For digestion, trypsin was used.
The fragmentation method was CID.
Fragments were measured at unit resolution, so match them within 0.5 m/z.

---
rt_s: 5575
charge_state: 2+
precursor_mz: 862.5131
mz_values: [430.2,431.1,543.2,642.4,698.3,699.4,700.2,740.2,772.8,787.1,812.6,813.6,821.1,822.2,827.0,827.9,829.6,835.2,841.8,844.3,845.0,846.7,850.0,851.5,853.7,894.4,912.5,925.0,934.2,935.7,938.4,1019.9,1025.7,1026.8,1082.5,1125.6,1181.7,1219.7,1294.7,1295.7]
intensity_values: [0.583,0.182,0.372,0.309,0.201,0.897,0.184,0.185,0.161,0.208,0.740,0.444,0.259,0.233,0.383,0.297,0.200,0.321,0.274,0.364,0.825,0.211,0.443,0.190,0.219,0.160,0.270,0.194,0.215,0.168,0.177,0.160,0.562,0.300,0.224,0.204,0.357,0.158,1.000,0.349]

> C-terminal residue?
Lysine, symbol K.

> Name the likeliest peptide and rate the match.
1) AIVDSIVTLIGVIPDAK, probability 99%

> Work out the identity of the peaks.
y4 430.2, y4 13C 431.1, y5 543.2, y6 642.4, b7 698.3, y7 699.4, y7 13C 700.2, y8 812.6, y8 13C 813.6, y16^2 827.0, precursor-H2O^2 853.7, b9-H2O 894.4, b9 912.5, b10 1025.7, b10 13C 1026.8, b11 1082.5, y11 1125.6, b12 1181.7, b13 1294.7, b13 13C 1295.7

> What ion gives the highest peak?
Identity of m/z 1294.7: b13 - the first 13 residues (AIVDSIVTLIGVI), charge 1+.

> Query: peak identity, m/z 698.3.
The peak at m/z 698.3 belongs to b7, i.e. the first 7 residues (AIVDSIV), charge 1+.

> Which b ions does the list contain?
b7, b9, b10, b11, b12 and b13.